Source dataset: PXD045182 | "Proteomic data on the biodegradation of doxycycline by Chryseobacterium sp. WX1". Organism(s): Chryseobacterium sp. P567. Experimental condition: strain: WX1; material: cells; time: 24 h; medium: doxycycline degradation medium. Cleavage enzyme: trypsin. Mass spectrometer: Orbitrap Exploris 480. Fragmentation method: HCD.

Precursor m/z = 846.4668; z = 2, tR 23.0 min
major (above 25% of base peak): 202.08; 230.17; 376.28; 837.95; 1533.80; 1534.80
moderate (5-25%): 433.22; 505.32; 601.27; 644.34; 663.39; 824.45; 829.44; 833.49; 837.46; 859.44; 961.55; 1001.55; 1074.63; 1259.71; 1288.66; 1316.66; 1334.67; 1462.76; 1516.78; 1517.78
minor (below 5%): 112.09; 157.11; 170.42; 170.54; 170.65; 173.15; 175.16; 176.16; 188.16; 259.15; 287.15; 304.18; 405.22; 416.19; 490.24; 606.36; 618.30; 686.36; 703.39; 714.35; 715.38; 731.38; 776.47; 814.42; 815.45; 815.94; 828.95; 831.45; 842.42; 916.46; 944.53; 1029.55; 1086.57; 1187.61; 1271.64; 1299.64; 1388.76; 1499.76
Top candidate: RFEGQLQGLGTEK[+229.1629]
Assignment confidence: 99%
Other contenders: nothing close
Mods: a TMT 6/10/11-plex tag on K13
Calculated mass: 1690.9205 Da
Backbone bonds with an ion: 11 of 12
Source protein: Periplasmic chaperone PpiD (EU348_13335, A0A411DP82)
Residues: 513-525
Measured neutral mass: 1690.919 Da
Order taken from the database: R1-F2
Fragment assignments: 376.28 -> y(1), 505.32 -> y(2), 606.36 -> y(3), 663.39 -> y(4), 776.47 -> y(5), 833.49 -> y(6), 961.55 -> y(7), 1074.63 -> y(8), 1259.71 -> y(10), 1388.76 -> y(11), 304.18 -> b(2), 433.22 -> b(3), 490.24 -> b(4), 618.30 -> b(5), 731.38 -> b(6), 859.44 -> b(7), 916.46 -> b(8), 1029.55 -> b(9), 1086.57 -> b(10), 1187.61 -> b(11), 1316.66 -> b(12), 944.53 -> y(7)-NH3, 686.36 -> y(11)-NH3++, 287.15 -> b(2)-NH3, 416.19 -> b(3)-NH3, 601.27 -> b(5)-NH3, 714.35 -> b(6)-NH3, 842.42 -> b(7)-NH3, 1299.64 -> b(12)-NH3, 405.22 -> a(3), 703.39 -> a(6), 831.45 -> a(7), 1001.55 -> a(9), 1288.66 -> a(12), 837.46 -> p-H2O++, 837.95 -> p-NH3++, 112.09 -> Imm-R-NH3, 230.17 -> whole tag